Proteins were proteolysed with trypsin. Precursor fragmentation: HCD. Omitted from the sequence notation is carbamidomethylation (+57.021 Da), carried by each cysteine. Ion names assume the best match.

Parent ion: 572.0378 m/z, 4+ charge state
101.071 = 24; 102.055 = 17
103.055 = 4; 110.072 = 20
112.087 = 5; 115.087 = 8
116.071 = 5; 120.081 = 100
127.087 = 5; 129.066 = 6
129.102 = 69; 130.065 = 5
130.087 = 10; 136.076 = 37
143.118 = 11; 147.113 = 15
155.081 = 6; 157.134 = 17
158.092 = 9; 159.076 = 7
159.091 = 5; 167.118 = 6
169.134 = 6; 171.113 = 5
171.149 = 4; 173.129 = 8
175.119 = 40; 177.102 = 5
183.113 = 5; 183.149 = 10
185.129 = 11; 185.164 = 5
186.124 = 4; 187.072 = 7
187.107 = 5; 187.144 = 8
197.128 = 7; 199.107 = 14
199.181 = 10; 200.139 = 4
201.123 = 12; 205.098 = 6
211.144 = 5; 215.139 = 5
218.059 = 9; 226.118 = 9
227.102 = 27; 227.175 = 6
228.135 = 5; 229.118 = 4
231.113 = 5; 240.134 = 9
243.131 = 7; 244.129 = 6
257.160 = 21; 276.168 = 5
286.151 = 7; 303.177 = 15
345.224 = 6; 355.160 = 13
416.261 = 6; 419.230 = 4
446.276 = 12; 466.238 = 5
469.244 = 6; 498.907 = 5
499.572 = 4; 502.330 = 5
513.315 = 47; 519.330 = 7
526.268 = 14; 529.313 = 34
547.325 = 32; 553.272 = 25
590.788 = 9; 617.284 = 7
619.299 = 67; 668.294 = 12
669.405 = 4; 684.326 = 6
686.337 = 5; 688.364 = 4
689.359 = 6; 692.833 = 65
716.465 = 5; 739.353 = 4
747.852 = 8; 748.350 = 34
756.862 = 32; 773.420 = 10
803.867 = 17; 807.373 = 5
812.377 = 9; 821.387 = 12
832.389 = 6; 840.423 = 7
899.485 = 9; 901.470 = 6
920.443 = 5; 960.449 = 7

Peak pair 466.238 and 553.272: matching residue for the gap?
Gap of 87.034 observed, consistent with residue mass 87.032 for serine (S).

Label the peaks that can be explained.
175.119 -> y1 +R, 303.177 -> y2 +Q, 466.238 -> y3 +Y, 553.272 -> y4 +S, 668.294 -> y5 +D, 469.244 -> y7^2+ +LR, 526.268 -> y8^2+ +N, 590.788 -> y9^2+ +E, 619.299 -> y10^2+ +G, 692.833 -> y11^2+ +F, 756.862 -> y12^2+ +Q, 821.387 -> y13^2+ +E, 920.443 -> y15^2+ +TP, 276.168 -> b2 +KF, 446.276 -> b4 +GL, 547.325 -> b5 +T, 773.420 -> b7 +PE, 901.470 -> b8 +Q, 158.092 -> y1-NH3, 286.151 -> y2-NH3, 807.373 -> y6-NH3, 684.326 -> y11-NH3^2+, 747.852 -> y12-H2O^2+, 748.350 -> y12-NH3^2+, 812.377 -> y13-H2O^2+, 529.313 -> b5-H2O, 519.330 -> a5, 143.118 -> int. GL-CO, 159.076 -> int. GE-CO, 171.113 -> int. GL, 177.102 -> int. FG-CO, 187.072 -> int. GE, 187.144 -> int. LT-CO, 197.128 -> int. LT-H2O, 199.107 -> int. TP, 200.139 -> int. NL-CO, 205.098 -> int. FG, 215.139 -> int. LT, 227.102 -> int. PE, 228.135 -> int. NL, 355.160 -> int. PEQ, 419.230 -> int. FGLT, 101.071 -> immonium Q, 102.055 -> immonium E, 112.087 -> immonium R-NH3, 120.081 -> immonium F, 136.076 -> immonium Y

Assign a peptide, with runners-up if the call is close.
KFGLTPEQFGENLRDSYQR
Assignment confidence: 99%
Not ruled out: nothing close

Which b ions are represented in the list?
b2, b4, b5, b7 and b8.

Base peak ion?
The signal at m/z 120.081 corresponds to immonium F, namely the immonium ion of phenylalanine.

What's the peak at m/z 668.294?
The signal at m/z 668.294 is annotated y5: the last 5 residues (DSYQR), charge 1+.

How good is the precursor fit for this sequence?
The calculated m/z equals 572.0382; accordingly, the error equals -0.7 ppm.